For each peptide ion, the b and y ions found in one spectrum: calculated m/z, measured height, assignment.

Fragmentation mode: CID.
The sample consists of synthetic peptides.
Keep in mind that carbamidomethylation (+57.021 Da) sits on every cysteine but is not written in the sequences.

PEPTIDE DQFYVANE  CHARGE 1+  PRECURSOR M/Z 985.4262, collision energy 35
391.161 = 14.0 (b3), 432.209 = 7.0 (y4), 554.225 = 27.0 (b4), 595.272 = 21.0 (y5), 653.293 = 100.0 (b5),
724.330 = 85.0 (b6), 742.341 = 25.0 (y6), 838.373 = 40.0 (b7), 870.399 = 5.0 (y7)

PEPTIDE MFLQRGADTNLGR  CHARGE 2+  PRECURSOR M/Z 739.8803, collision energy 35
279.116 = 3.0 (b2), 345.224 = 2.0 (y3), 392.200 = 2.0 (b3), 459.267 = 2.0 (y4), 480.254 = 2.0 (y9++),
520.259 = 1.0 (b4), 544.284 = 3.0 (y10++), 560.315 = 95.0 (y5), 567.772 = 2.0 (b10++), 600.826 = 2.0 (y11++),
624.314 = 2.0 (b11++), 674.360 = 3.0 (y12++), 675.342 = 6.0 (y6), 676.360 = 16.0 (b5), 733.381 = 1.0 (b6),
746.379 = 1.0 (y7), 803.401 = 20.0 (y8), 804.419 = 9.0 (b7), 919.445 = 100.0 (b8), 1020.493 = 2.0 (b9),
1134.536 = 5.0 (b10), 1247.620 = 3.0 (b11), 1304.642 = 6.0 (b12)

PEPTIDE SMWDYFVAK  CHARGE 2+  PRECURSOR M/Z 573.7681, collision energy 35
218.150 = 2.0 (y2), 219.080 = 18.0 (b2), 317.218 = 2.0 (y3), 405.159 = 5.0 (b3), 464.287 = 27.0 (y4),
520.186 = 4.0 (b4), 530.252 = 4.0 (y8++), 627.350 = 7.0 (y5), 683.249 = 2.0 (b5), 742.377 = 19.0 (y6),
830.318 = 2.0 (b6), 928.456 = 100.0 (y7), 929.386 = 43.0 (b7), 1000.423 = 2.0 (b8)

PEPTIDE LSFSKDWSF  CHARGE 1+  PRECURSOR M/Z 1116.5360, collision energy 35
435.224 = 4.0 (b4), 563.319 = 11.0 (b5), 678.346 = 29.0 (b6), 682.320 = 10.0 (y5), 769.352 = 16.0 (y6),
864.425 = 100.0 (b7), 916.420 = 22.0 (y7), 951.457 = 72.0 (b8), 1003.452 = 3.0 (y8)

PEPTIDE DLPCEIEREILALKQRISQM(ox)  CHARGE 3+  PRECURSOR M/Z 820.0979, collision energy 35
381.144 = 7.7 (y3), 453.745 = 15.4 (y7++), 494.228 = 3.8 (y4), 510.287 = 7.7 (y8++), 545.805 = 11.5 (y9++),
571.761 = 30.8 (b9++), 602.348 = 11.5 (y10++), 615.244 = 3.8 (b5), 628.303 = 34.6 (b10++), 650.329 = 30.8 (y5),
658.890 = 7.7 (y11++), 684.845 = 26.9 (b11++), 720.364 = 50.0 (b12++), 723.411 = 84.6 (y12++), 728.328 = 15.4 (b6),
776.906 = 30.8 (b13++), 778.388 = 100.0 (y6), 801.461 = 23.1 (y13++), 857.371 = 3.8 (b7), 865.983 = 7.7 (y14++),
904.982 = 15.4 (b15++), 906.483 = 65.4 (y7), 922.525 = 11.5 (y15++), 983.033 = 50.0 (b16++), 987.046 = 7.7 (y16++),
1013.472 = 3.8 (b8), 1019.567 = 30.8 (y8), 1039.575 = 76.9 (b17++), 1067.061 = 15.4 (y17++), 1083.091 = 38.5 (b18++),
1090.604 = 30.8 (y9), 1115.588 = 76.9 (y18++), 1142.515 = 34.6 (b9), 1147.120 = 42.3 (b19++), 1203.688 = 11.5 (y10),
1255.599 = 23.1 (b10), 1368.683 = 11.5 (b11), 1439.720 = 19.2 (b12), 1552.804 = 15.4 (b13)

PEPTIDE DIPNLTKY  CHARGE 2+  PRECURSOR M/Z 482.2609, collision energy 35
182.081 = 19.0 (y1), 229.118 = 21.0 (b2), 310.176 = 4.0 (y2), 368.205 = 100.0 (y6++), 391.724 = 11.0 (b7++),
411.224 = 3.0 (y3), 553.298 = 3.0 (b5), 654.346 = 6.0 (b6), 735.404 = 70.0 (y6), 782.441 = 42.0 (b7)

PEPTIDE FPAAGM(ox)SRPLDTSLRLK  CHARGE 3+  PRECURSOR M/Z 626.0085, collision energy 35
245.128 = 7.3 (b2), 316.166 = 4.4 (b3), 359.235 = 5.9 (y6++), 387.203 = 4.4 (b4), 521.816 = 2.9 (y9++),
522.768 = 2.9 (b10++), 529.382 = 1.5 (y4), 580.282 = 10.3 (b11++), 591.260 = 2.9 (b6), 599.867 = 2.9 (y10++),
616.414 = 5.9 (y5), 643.383 = 5.9 (y11++), 716.901 = 4.4 (y12++), 717.462 = 14.7 (y6), 745.411 = 38.2 (y13++),
780.930 = 38.2 (y14++), 816.448 = 100.0 (y15++), 832.489 = 4.4 (y7), 834.393 = 2.9 (b8), 864.975 = 17.6 (y16++)

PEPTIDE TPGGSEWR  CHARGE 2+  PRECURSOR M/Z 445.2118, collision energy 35
199.108 = 10.0 (b2), 256.129 = 2.0 (b3), 313.151 = 2.0 (b4), 361.198 = 21.0 (y2), 394.688 = 100.0 (y7++),
490.241 = 2.0 (y3), 529.225 = 9.0 (b6), 577.273 = 4.0 (y4), 634.294 = 7.0 (y5), 691.316 = 40.0 (y6),
788.369 = 3.0 (y7)

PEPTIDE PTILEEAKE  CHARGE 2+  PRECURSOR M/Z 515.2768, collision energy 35
148.060 = 5.0 (y1), 199.108 = 28.0 (b2), 238.621 = 4.0 (y4++), 276.155 = 21.0 (y2), 312.192 = 29.0 (b3),
347.193 = 45.0 (y3), 416.227 = 10.0 (y7++), 425.276 = 21.0 (b4), 441.750 = 40.0 (b8++), 466.750 = 12.0 (y8++),
476.235 = 34.0 (y4), 554.318 = 18.0 (b5), 605.278 = 52.0 (y5), 683.361 = 34.0 (b6), 718.362 = 100.0 (y6),
754.398 = 61.0 (b7), 831.446 = 82.0 (y7), 882.493 = 41.0 (b8), 932.494 = 25.0 (y8)

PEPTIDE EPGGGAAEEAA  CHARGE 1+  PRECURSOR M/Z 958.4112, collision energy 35
469.204 = 3.7 (b6), 490.214 = 3.7 (y5), 540.241 = 7.4 (b7), 618.273 = 5.6 (y7), 669.284 = 22.2 (b8),
675.294 = 3.7 (y8), 732.316 = 35.2 (y9), 798.326 = 57.4 (b9), 829.369 = 3.7 (y10), 869.364 = 100.0 (b10)

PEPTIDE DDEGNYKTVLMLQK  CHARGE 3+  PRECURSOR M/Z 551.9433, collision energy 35
231.061 = 16.0 (b2), 275.171 = 1.0 (y2), 316.694 = 9.0 (y5++), 360.104 = 7.0 (b3), 366.228 = 2.0 (y6++),
388.255 = 9.0 (y3), 411.667 = 5.0 (b7++), 416.752 = 3.0 (y7++), 417.125 = 3.0 (b4), 462.191 = 7.0 (b8++),
480.799 = 5.0 (y8++), 511.725 = 23.0 (b9++), 519.296 = 26.0 (y4), 531.168 = 6.0 (b5), 562.331 = 5.0 (y9++),
568.267 = 6.0 (b10++), 619.352 = 5.0 (y10++), 632.380 = 72.0 (y5), 633.787 = 30.0 (b11++), 647.863 = 59.0 (y11++),
690.329 = 4.0 (b12++), 694.231 = 6.0 (b6), 712.384 = 100.0 (y12++), 731.448 = 7.0 (y6), 754.359 = 5.0 (b13++),
769.898 = 4.0 (y13++), 822.326 = 4.0 (b7), 832.496 = 9.0 (y7), 923.374 = 5.0 (b8), 1022.443 = 4.0 (b9)

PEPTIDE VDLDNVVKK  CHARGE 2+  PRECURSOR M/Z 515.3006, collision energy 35
147.113 = 2.0 (y1), 215.103 = 9.0 (b2), 275.208 = 7.0 (y2), 294.197 = 2.0 (y5++), 328.187 = 3.0 (b3),
351.711 = 1.0 (y6++), 374.276 = 7.0 (y3), 408.253 = 100.0 (y7++), 442.248 = 4.0 (b8++), 443.214 = 13.0 (b4),
465.766 = 32.0 (y8++), 473.345 = 7.0 (y4), 557.257 = 4.0 (b5), 587.388 = 27.0 (y5), 656.325 = 7.0 (b6),
702.414 = 21.0 (y6), 755.393 = 6.0 (b7), 815.499 = 26.0 (y7), 883.488 = 8.0 (b8), 930.525 = 9.0 (y8)

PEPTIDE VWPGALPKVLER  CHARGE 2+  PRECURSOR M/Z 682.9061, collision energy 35
286.155 = 4.0 (b2), 491.806 = 1.0 (y9++), 540.332 = 100.0 (y10++), 624.350 = 3.0 (b6), 633.372 = 6.0 (y11++),
741.462 = 12.0 (y6), 854.546 = 3.0 (y7), 982.604 = 2.0 (y9), 1079.657 = 19.0 (y10)

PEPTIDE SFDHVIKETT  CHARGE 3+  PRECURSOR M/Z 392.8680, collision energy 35
120.066 = 2.0 (y1), 235.108 = 9.0 (b2), 293.635 = 2.0 (b5++), 345.705 = 2.0 (y6++), 414.224 = 2.0 (b7++),
471.748 = 100.0 (y8++), 478.251 = 4.0 (y4), 487.194 = 3.0 (b4), 529.269 = 5.0 (b9++), 545.282 = 19.0 (y9++),
591.335 = 4.0 (y5), 690.403 = 2.0 (y6)